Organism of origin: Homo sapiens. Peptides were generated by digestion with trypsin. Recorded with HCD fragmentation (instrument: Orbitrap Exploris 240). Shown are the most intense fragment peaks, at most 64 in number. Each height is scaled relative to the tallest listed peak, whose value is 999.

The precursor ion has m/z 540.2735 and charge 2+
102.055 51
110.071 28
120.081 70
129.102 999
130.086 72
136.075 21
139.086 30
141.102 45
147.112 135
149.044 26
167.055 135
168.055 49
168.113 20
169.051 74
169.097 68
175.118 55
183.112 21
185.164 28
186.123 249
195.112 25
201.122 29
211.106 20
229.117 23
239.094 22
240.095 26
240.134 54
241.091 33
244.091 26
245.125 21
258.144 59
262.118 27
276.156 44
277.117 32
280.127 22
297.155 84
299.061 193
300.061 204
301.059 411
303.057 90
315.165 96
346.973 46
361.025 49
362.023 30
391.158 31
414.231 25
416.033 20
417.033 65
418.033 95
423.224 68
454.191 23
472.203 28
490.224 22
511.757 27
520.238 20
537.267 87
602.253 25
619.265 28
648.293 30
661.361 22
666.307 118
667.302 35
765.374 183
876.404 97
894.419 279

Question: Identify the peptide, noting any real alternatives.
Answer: GKEVENFEK (secure)

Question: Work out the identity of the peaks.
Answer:
m/z 102.055: imm. E
m/z 120.081: imm. F
m/z 129.102: y1-18
m/z 130.086: y1-17
m/z 147.112: y1
m/z 168.113: b2-18
m/z 169.097: b2-17
m/z 186.123: b2
m/z 258.144: y2-18
m/z 276.156: y2
m/z 297.155: b3-18
m/z 315.165: b3
m/z 391.158: internal ENF
m/z 414.231: b4
m/z 423.224: y3
m/z 472.203: internal EVEN
m/z 511.757: y8^2
m/z 520.238: y4-17
m/z 537.267: y4
m/z 648.293: y5-18
m/z 666.307: y5
m/z 765.374: y6
m/z 876.404: y7-18
m/z 894.419: y7

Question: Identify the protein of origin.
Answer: LINE-1 retrotransposable element ORF1 protein (L1RE1, Q9UN81), residues 63 to 71 (not unique: other genes encoding it, 1).

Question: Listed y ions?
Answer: y1, y2, y3, y4, y5, y6, y7 and y8.